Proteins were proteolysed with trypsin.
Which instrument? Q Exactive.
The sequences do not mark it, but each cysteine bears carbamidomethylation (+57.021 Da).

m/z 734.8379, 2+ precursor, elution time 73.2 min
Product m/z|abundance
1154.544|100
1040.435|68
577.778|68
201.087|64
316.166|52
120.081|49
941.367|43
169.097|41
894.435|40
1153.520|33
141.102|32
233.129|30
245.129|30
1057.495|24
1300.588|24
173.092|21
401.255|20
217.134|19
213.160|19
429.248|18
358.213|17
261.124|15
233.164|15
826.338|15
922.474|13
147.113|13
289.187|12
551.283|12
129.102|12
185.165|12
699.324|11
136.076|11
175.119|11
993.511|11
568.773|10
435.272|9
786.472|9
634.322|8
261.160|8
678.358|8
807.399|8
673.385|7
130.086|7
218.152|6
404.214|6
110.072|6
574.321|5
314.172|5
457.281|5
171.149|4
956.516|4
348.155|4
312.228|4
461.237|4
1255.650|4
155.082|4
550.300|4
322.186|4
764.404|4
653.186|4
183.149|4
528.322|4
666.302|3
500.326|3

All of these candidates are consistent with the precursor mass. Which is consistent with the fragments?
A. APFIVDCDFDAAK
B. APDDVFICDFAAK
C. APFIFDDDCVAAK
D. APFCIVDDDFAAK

Answer: A, APFIVDCDFDAAK.

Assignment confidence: 0.90
Annotation: y9 1040.44, b3 316.17, immonium F 120.08, y8 941.37, b2 169.10, y10 1153.52, a2 141.10, y11 1300.59, a4 401.26, b4 429.25, int(PFI) 358.21, y7 826.34, y1 147.11, y3 289.19, y5 551.28, y1-H2O 129.10, y12++ 699.32, y1-NH3 130.09, y2 218.15, y4 404.21, int(PFIV) 457.28, b5 528.32, a5 500.33
Probably co-isolated: ATFTPHMDDGDNIIVINAEK (3+, m/z 734.35): b2 173.09, y4 461.24, y5 574.32, y6 673.39, y7 786.47